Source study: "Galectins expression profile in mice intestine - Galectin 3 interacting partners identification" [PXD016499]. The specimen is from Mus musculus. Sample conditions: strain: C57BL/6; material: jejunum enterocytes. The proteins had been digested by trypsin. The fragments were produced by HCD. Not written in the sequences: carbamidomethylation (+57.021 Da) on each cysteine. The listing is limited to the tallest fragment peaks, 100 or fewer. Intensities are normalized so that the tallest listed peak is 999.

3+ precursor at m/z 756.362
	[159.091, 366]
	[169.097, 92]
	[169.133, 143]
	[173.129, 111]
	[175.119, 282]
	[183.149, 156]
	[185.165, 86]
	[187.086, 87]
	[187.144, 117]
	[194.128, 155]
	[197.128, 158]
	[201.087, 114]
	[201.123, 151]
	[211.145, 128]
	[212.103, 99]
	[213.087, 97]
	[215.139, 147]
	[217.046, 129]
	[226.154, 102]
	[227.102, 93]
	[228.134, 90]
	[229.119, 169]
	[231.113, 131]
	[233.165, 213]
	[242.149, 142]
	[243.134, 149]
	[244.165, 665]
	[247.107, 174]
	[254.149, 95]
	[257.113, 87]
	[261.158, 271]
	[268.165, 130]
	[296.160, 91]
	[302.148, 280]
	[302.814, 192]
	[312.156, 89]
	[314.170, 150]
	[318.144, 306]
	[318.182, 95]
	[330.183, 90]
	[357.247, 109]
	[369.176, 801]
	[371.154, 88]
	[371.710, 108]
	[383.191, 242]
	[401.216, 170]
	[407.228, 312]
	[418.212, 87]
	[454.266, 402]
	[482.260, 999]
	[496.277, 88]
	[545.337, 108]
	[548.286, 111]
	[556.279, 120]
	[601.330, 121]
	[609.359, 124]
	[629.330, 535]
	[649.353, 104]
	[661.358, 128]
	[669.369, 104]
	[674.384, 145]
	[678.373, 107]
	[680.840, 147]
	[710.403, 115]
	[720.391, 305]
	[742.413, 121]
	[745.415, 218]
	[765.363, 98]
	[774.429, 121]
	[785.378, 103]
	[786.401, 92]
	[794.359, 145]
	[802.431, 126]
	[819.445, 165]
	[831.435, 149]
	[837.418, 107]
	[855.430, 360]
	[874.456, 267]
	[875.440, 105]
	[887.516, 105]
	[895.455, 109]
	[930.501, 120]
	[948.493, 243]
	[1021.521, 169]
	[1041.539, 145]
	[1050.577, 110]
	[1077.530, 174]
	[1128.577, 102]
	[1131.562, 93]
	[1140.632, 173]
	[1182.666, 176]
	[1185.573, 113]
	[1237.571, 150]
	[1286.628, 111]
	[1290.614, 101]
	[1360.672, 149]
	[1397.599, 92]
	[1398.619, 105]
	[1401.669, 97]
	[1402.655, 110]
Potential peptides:
#1 (+26.02)-LGDGLFLQCCEEVAELYPK	probable, 90%
Modifications: an acetaldehyde adduct on the N-terminus | Monoisotopic mass: 2266.0650 Da | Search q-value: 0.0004 | From protein: Isocitrate dehydrogenase [NAD] subunit, mitochondrial (Idh3b, Q91VA7) | Organism: Mus musculus | Precursor neutral mass: 2266.064 Da
Peak identities:
a2 169.133
b2 197.128
y2-H2O 226.154
y2 244.165
AEL-H2O internal 296.160
b3 312.156
AEL internal 314.170
GLF internal 318.182
b4 369.176
y3 407.228
a5 454.266
b5 482.260
a6 601.330
b6 629.330
y5 649.353
y6 720.391
b7 742.413
y7-NH3 802.431
y8-H2O 930.501
y8 948.493
y9 1077.530
y10 1237.571
y11 1397.599